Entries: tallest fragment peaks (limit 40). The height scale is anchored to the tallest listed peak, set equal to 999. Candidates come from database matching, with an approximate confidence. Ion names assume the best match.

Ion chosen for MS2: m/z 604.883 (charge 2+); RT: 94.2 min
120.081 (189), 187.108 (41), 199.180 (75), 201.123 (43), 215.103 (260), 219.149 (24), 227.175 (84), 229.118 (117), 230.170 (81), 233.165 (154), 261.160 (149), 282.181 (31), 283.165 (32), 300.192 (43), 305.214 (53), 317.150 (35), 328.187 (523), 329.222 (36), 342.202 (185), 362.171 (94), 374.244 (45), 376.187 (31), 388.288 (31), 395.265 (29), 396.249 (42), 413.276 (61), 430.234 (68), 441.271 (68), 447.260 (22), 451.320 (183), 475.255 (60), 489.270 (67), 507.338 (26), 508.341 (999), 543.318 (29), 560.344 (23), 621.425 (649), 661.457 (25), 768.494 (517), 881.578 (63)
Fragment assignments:
451.320	y1+
508.341	y2+
621.425	y3+
768.494	y4+
881.578	y5+
215.103	b2+
328.187	b3+
441.271	b4+
187.108	a2+
300.192	a3+
413.276	a4+
199.180	int LL-CO
201.123	int DL-CO
227.175	int LL
229.118	int DL
233.165	int LF-CO
261.160	int LF
342.202	int DLL
374.244	int LLF
489.270	int DLLF
120.081	imm(F)
305.214	tag ion
Interpretation: VDLLFLGK[TMTpro] (prob. 99%)
Modified residues: a TMTpro tag on K8
Monoisotopic mass: 1207.7501 Da
Intensity explained: 86%
Bonds covered: 6 of 7
Protein: Electron transfer flavoprotein subunit beta (Etfb, Q68FU3)
Protein positions: 117-124

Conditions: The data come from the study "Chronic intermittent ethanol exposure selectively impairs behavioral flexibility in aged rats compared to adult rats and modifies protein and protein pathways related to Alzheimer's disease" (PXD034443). Source organism: Rattus norvegicus. Conditions of this sample: material: hippocampus; time: young adult (8 weeks old at start); tmt mix: ethanol gavage and water gavage rats; fraction: 9. Proteins were digested with trypsin. Instrument | Q Exactive HF.